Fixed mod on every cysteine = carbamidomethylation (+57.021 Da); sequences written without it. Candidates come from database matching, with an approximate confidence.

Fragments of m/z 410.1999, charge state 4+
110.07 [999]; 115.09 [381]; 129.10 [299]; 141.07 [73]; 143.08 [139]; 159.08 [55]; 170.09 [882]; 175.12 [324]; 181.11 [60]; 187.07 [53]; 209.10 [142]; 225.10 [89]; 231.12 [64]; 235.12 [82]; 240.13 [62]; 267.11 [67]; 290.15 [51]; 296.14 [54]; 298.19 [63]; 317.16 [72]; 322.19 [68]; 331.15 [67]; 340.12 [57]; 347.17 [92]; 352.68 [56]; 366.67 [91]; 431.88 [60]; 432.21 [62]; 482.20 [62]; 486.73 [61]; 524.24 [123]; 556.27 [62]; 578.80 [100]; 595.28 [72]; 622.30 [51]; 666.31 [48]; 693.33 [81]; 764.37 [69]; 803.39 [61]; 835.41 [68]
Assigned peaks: 298.19 y2+ +K[Methyl]H | 556.27 y4+ +EE | 693.33 y5+ +H | 347.17 y5++ | 764.37 y6+ +A | 835.41 y7+ +A | 486.73 y8++ +H | 578.80 y10++ +AL | 431.88 y11+++ +H | 143.08 b2+ +AA | 482.20 b5+ +DSH | 666.31 b7+ +AL | 803.39 b8+ +H | 115.09 a2+ | 159.08 internal AD-CO | 181.11 internal HA-CO | 187.07 internal AD | 209.10 internal HA | 225.10 internal SH | 267.11 internal HE | 296.14 internal SHA | 322.19 internal HAL | 340.12 internal DSH | 110.07 immonium H | 432.21 y11+++ 13C
Best candidate: AADSHALHAAHEEK[Methyl]H (15%); else AADSHALHAAHE[Methyl]EKH (10%); else AADSHALHAAHEE[Methyl]KH (10%); else none of these (65%)
Precursor neutral mass: 1636.770 Da

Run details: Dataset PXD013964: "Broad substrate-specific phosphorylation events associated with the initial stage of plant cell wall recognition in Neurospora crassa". Sample origin: Neurospora crassa. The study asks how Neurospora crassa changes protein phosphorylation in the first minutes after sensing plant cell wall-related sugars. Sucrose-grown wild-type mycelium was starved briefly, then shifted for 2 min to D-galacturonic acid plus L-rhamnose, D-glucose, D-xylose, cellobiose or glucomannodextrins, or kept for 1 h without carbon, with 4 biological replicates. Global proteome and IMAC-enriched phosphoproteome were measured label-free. The sample: strain: FGSC 2489; genotype: wild type; medium: Vogel's salts, pre-grown on 2% sucrose; treatment: glucomannodextrins; dose: 2 mM; time: 2 minute. The peptides come from proteins digested with trypsin. The instrument was Q Exactive.